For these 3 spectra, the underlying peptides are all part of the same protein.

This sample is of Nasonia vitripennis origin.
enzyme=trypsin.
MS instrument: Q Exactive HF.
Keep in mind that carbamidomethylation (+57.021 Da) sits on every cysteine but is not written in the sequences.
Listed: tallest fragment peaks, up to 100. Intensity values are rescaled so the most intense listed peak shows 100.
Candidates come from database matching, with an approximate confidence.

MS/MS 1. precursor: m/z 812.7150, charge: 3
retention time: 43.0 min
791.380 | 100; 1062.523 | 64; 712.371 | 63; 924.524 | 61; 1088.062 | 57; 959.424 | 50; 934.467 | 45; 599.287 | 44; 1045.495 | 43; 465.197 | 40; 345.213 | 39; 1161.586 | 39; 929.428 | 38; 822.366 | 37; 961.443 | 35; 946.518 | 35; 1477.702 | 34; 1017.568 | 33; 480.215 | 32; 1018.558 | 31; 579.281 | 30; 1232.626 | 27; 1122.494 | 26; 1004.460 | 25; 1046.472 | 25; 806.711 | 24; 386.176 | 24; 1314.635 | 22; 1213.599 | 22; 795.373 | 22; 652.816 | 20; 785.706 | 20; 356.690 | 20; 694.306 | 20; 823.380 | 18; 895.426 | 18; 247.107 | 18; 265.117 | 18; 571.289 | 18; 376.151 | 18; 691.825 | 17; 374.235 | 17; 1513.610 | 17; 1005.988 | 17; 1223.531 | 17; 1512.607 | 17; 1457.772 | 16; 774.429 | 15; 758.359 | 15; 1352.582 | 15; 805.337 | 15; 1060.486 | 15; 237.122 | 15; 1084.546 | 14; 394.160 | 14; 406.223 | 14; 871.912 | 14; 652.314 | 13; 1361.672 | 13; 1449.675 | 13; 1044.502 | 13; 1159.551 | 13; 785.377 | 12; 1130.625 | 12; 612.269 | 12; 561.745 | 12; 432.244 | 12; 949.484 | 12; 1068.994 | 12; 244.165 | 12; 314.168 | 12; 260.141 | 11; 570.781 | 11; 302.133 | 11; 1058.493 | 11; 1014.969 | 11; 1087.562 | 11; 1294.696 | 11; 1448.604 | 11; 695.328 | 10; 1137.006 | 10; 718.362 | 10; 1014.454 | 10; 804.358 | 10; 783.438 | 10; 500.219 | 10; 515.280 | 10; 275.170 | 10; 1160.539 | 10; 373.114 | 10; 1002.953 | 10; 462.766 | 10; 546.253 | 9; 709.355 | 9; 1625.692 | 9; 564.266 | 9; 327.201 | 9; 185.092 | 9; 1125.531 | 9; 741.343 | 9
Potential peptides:
  RNDNVLVLCETYHQDM(+15.99)SPTK [99%]
Identified fragments: y3-18 = 327.201; y3 = 345.213; b6(2+) = 356.690; internal ETY-18 = 376.151; b3 = 386.176; internal ETY = 394.160; b7(2+) = 406.223; y4 = 432.244; b8(2+) = 462.766; y8(2+) = 480.215; b4 = 500.219; y5-64 = 515.280; y9(2+) = 561.745; a5 = 571.289; y5 = 579.281; b5 = 599.287; y10(2+) = 612.269; y6 = 694.306; b6 = 712.371; p-64(3+) = 791.380; y7-18 = 804.358; y7-17 = 805.337; p-18(3+) = 806.711; y7 = 822.366; b14(2+) = 871.912; y8-64 = 895.426; b8 = 924.524; b15(2+) = 929.428; y8 = 959.424; b16(2+) = 1002.953; b17(2+) = 1046.472; y9-64 = 1058.493; b9 = 1084.546; y9 = 1122.494; b19-17(2+) = 1137.006; b10 = 1213.599; y10 = 1223.531; b11 = 1314.635; y11 = 1352.582; y12-64 = 1448.604; b12 = 1477.702; y12 = 1512.607; y12 13C = 1513.610; y13 = 1625.692

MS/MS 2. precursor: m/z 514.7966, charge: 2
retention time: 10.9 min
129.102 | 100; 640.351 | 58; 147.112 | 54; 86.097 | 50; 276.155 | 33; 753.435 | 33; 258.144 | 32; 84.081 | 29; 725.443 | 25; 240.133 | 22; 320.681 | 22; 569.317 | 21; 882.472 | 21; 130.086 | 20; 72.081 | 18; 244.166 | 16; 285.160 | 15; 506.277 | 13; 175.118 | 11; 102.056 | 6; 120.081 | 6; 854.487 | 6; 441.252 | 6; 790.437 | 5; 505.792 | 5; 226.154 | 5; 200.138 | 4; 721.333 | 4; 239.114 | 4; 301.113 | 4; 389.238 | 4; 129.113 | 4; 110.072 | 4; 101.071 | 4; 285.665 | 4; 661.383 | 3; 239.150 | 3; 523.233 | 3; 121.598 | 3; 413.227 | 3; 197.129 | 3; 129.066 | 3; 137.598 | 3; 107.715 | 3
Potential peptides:
  RAAAAQAIEK [98%]
Identified fragments: K-17 immonium = 84.081; L/I immonium = 86.097; Q immonium = 101.071; E immonium = 102.056; y1-18 = 129.102; a1 = 129.113; y1-17 = 130.086; y1 = 147.112; y2-18 = 258.144; y2 = 276.155; b6(2+) = 285.160; y5-18(2+) = 285.665; b7(2+) = 320.681; y3 = 389.238; b5 = 441.252; p-18(2+) = 505.792; p-17(2+) = 506.277; b6 = 569.317; b7 = 640.351; a8 = 725.443; b8 = 753.435; a9 = 854.487; b9 = 882.472

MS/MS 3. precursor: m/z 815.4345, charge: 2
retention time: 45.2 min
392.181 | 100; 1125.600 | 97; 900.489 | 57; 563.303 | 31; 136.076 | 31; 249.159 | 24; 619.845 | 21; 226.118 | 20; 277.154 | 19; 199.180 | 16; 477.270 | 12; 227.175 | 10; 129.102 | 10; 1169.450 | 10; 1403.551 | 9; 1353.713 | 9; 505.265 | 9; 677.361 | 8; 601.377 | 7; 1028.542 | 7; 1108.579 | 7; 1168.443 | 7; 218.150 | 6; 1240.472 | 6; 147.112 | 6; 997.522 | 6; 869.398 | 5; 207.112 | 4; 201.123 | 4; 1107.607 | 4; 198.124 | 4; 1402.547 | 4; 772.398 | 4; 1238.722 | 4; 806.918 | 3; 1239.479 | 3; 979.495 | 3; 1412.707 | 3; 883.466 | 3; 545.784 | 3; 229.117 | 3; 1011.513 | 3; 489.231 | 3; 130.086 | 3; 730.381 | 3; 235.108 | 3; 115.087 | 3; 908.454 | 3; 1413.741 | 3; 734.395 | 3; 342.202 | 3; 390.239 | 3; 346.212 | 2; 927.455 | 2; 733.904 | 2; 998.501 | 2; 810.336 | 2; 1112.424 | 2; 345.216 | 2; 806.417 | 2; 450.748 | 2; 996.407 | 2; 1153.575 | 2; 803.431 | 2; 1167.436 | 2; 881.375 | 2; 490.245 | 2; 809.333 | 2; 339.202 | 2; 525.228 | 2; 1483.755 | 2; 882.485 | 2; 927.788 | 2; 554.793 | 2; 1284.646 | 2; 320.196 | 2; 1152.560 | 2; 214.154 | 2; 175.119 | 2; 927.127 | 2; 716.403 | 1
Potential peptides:
  YLDLPQPSDRVQAK [99%]
Identified fragments: y1-18 = 129.102; y1-17 = 130.086; Y immonium = 136.076; y1 = 147.112; internal PQ-28 = 198.124; y2-17 = 201.123; y2 = 218.150; internal PQ = 226.118; internal LD = 229.117; a2 = 249.159; b2 = 277.154; internal LPQ = 339.202; internal LDL = 342.202; y3 = 346.212; b3 = 392.181; y8(2+) = 450.748; a4 = 477.270; b4 = 505.265; internal PQPSD = 525.228; y10-17(2+) = 554.793; y10(2+) = 563.303; y5 = 601.377; y11(2+) = 619.845; y12(2+) = 677.361; y6 = 716.403; b6 = 730.381; y13(2+) = 733.904; y7 = 803.431; p-17(2+) = 806.918; y8-18 = 882.485; y8-17 = 883.466; y8 = 900.489; y9-17 = 1011.513; y9 = 1028.542; y10-17 = 1108.579; y10 = 1125.600; b11 = 1284.646; y12 = 1353.713; b12 = 1412.707; b13 = 1483.755

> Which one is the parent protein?
Glutamine synthetase (A0A7M7T9S9).

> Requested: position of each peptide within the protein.
YLDLPQPSDRVQAK (60-73), RNDNVLVLCETYHQDMSPTK (135-154), RAAAAQAIEK (158-167).

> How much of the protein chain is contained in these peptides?
Covered residues: 44/407 (11%).